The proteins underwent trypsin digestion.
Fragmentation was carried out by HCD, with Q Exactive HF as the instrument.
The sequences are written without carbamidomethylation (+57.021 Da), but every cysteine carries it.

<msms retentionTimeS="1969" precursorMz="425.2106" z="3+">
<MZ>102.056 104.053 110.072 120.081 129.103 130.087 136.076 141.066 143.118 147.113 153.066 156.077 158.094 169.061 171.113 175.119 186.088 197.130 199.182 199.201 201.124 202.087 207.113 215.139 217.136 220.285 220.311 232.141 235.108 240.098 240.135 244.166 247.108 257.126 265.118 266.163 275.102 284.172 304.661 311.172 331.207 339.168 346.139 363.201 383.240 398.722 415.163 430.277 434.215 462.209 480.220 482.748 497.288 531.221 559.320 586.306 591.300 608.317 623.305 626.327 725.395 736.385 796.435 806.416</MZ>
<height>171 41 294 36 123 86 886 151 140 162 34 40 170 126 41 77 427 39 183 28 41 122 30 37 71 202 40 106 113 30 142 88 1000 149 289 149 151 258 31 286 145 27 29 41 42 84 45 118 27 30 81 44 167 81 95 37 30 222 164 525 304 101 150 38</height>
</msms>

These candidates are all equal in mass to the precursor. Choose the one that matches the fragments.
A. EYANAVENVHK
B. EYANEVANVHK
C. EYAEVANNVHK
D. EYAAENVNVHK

The answer is A. b and y ion matches: 9 for A, 6 for B, 4 for C and 4 for D.

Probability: 99%
Fragment annotation:
| m/z | ion |
|---|---|
| 102.056 | a1 |
| 110.072 | H immonium |
| 129.103 | y1-H2O |
| 130.087 | y1-NH3 |
| 136.076 | Y immonium |
| 143.118 | internal AV-CO |
| 147.113 | y1 |
| 158.094 | internal AN-CO |
| 171.113 | internal AV |
| 186.088 | internal AN |
| 207.113 | internal YA-CO |
| 235.108 | internal YA |
| 257.126 | internal ANA |
| 265.118 | a2 |
| 266.163 | y2-H2O |
| 275.102 | b2-H2O |
| 284.172 | y2 |
| 304.661 | y5-H2O 2+ |
| 346.139 | b3-H2O |
| 363.201 | y6 2+ |
| 383.240 | y3 |
| 398.722 | y7 2+ |
| 480.220 | internal ENVH |
| 482.748 | y9-NH3 2+ |
| 497.288 | y4 |
| 531.221 | b5-H2O |
| 608.317 | y5-H2O |
| 626.327 | y5 |
| 725.395 | y6 |
| 796.435 | y7 |